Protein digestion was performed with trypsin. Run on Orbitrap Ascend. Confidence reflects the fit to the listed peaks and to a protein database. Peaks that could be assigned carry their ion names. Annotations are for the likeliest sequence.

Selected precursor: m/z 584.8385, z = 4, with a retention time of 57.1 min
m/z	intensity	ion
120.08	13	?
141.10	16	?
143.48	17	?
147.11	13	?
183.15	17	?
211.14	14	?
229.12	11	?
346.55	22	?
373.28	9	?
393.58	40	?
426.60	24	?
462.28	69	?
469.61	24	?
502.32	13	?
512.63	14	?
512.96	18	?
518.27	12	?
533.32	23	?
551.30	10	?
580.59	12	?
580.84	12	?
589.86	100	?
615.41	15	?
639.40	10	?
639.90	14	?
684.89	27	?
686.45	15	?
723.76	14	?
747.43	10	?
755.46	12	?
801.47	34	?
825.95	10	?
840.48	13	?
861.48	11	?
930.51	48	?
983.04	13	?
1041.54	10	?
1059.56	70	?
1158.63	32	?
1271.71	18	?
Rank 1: no confident match
Observed mass: 2335.325 Da